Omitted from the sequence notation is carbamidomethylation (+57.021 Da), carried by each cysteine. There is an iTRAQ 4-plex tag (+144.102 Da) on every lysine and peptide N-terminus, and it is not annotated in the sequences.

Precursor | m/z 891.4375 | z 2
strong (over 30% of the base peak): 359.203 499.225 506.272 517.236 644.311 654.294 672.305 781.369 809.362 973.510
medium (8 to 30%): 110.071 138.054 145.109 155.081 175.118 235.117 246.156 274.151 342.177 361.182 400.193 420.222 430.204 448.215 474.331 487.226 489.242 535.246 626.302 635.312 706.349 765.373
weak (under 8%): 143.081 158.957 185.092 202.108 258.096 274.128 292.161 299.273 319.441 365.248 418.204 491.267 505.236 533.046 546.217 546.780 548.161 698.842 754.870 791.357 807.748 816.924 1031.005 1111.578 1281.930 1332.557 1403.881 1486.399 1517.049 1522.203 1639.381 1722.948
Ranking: {"ESSSHHPGIAEFPSR": "secure, 99%"}
Elemental formula: C74[13C]3H116N23[15N]O25
Monoisotopic mass: 1780.8614 Da
Error: -0.6 ppm
Share of listed intensity explained: 73%
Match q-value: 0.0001
Neutral mass: 1780.860 Da
Marked peaks: 110.071 = immonium H, 145.109 = cleaved tag, 155.081 = int. PG, 175.118 = y1, 185.092 = int. PS, 235.117 = int. HP, 246.156 = a1, 274.151 = b1, 342.177 = y3-17, 359.203 = y3, 361.182 = b2, 420.222 = a3, 430.204 = b3-18, 448.215 = b3, 489.242 = y4-17, 506.272 = y4, 517.236 = b4-18, 535.246 = b4, 546.780 = y10-18^2, 635.312 = y5, 644.311 = a5, 654.294 = b5-18, 672.305 = b5, 706.349 = y6, 754.870 = y14^2, 781.369 = a6, 791.357 = b6-18, 809.362 = b6, 973.510 = y9

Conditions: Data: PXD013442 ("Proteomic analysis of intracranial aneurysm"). Organism(s): Homo sapiens. The sample: material: brain vessel tissue; groups in itraq mix: control and three intracranial aneurysm subgroups (pooled). Proteolysis was carried out with trypsin. How were the spectra acquired? On LTQ Orbitrap, using HCD.